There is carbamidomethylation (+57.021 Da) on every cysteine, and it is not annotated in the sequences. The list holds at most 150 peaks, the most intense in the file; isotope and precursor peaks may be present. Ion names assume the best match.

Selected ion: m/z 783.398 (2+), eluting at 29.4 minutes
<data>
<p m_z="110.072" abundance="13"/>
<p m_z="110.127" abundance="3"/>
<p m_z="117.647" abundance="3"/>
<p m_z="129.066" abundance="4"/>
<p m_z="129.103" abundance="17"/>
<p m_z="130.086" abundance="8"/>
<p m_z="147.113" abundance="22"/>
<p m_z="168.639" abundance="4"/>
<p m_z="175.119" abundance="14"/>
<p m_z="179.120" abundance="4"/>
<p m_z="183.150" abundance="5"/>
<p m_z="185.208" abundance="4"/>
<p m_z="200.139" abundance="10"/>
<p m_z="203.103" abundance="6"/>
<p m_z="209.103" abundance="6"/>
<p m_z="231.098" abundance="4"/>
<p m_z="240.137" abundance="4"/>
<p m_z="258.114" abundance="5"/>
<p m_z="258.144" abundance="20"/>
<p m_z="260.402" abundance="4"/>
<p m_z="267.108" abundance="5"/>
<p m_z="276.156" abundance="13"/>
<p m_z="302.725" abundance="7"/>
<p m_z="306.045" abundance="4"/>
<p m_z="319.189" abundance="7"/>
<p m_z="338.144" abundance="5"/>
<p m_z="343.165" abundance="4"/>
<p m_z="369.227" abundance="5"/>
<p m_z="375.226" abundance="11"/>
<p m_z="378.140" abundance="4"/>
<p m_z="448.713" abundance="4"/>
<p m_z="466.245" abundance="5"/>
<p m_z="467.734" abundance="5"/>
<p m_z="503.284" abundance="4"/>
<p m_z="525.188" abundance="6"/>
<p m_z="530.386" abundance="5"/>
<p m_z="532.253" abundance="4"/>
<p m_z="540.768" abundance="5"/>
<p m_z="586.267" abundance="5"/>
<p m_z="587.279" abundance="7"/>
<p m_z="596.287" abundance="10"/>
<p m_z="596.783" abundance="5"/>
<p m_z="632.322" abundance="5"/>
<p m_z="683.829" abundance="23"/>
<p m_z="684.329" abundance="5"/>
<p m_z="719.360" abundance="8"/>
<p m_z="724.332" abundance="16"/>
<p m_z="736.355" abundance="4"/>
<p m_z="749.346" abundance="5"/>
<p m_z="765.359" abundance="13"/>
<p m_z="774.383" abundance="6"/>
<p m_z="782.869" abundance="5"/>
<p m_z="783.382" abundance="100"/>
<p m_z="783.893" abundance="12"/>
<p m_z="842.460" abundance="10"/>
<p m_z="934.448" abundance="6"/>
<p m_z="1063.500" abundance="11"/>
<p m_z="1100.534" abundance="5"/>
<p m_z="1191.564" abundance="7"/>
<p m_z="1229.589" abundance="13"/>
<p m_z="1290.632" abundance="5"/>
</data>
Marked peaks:
y_1 +K	147.113
y_2 +E	276.156
y_3 +V	375.226
y_4 +Q	503.284
y_5 +E	632.322
y_7 +PI	842.460
y_9 +EE	1100.534
y_10 +E	1229.589
y_11 2+ +H	683.829
y_12 2+ +A	719.360
b_2 +KA	200.139
b_4 +HE	466.245
b_6 +EE	724.332
b_8 +PI	934.448
b_8 2+	467.734
b_9 +E	1063.500
b_9 2+	532.253
b_10 +Q	1191.564
b_10 2+	596.287
b_11 +V	1290.632
y_1-H2O	129.103
y_1-NH3	130.086
y_2-H2O	258.144
b_3-H2O	319.189
b_10-H2O 2+	587.279
precursor-H2O 2+	774.383
internal AH	209.103
internal HE	267.108
internal AHE	338.144
imm. H	110.072
y_11 2+ iso1	684.329
Potential peptides:
- KAHEEEPIEQVEK (secure, 99%)
Modified residues: none
Chemical formula: C67H108N18O25
Calculated monoisotopic mass: 1564.7733 Da
Share of listed intensity explained: 53%
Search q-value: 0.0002
From protein: 26S rRNA (cytosine-C(5))-methyltransferase nsun-1 (nsun-1, Q9TYV5)
Precursor neutral mass: 1564.781 Da

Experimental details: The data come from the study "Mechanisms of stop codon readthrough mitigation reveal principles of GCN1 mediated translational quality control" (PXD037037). The study's record names Caenorhabditis elegans and Homo sapiens. The peptides result from digestion with trypsin. Fragmentation was carried out by HCD, with Q Exactive HF as the instrument.